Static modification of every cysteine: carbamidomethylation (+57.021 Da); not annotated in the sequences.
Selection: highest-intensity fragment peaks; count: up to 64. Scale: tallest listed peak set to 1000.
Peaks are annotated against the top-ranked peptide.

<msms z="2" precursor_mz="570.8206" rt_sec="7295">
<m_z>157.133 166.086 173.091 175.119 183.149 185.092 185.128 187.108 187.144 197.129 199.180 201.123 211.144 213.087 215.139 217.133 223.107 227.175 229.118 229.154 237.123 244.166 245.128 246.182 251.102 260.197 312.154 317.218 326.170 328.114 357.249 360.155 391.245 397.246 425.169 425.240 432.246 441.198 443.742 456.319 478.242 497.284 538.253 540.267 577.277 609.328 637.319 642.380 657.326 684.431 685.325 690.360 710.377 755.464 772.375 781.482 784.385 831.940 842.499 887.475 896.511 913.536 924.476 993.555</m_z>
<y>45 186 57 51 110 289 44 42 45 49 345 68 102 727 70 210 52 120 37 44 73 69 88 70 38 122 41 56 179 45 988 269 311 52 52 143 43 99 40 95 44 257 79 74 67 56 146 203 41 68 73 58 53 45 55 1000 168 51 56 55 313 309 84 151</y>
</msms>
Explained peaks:
183.15 → PL-CO internal
185.09 → PD-CO internal
197.13 → VP internal
201.12 → DL-CO internal
211.14 → PL internal
213.09 → PD internal
217.13 → a2
229.12 → DL internal
245.13 → b2
260.20 → y2
326.17 → PDL internal
328.11 → DPD internal
357.25 → y3
360.16 → b3
391.25 → y7(2+)
425.17 → PDPD internal
425.24 → PDLV internal
441.20 → DPDL internal
456.32 → y4
497.28 → y9(2+)
538.25 → PDPDL internal
637.32 → PDPDLV internal
657.33 → a6
684.43 → y6
685.33 → b6
781.48 → y7
784.39 → b7
896.51 → y8
993.56 → y9
Candidate sequences: {"FPDPDLVPLK": "confident"}
Formula: C55H85N11O15
Theoretical neutral mass: 1139.6227 Da
Precursor mass error: +3.5 ppm
Intensity explained: 69%
Bonds covered: 7 of 9
From protein: Aspartyl/glutamyl-tRNA(Asn/Gln) amidotransferase subunit B (gatB, O66766)
Protein positions: 273-282
Precursor neutral mass: 1139.627 Da
Cleavage: one end was not made by the enzyme

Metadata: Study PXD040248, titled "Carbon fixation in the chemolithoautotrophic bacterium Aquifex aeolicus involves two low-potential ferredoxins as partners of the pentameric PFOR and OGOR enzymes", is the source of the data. organism=Aquifex aeolicus. Recorded for this sample: strain: VF5; material: cells; medium: SME mineral medium with thiosulfate under H2/CO2; time: late exponential phase; extract: total protein extract (5% SDS), S-Trap digestion. For digestion, trypsin was used. Fragment spectra were generated by HCD and measured on Q Exactive.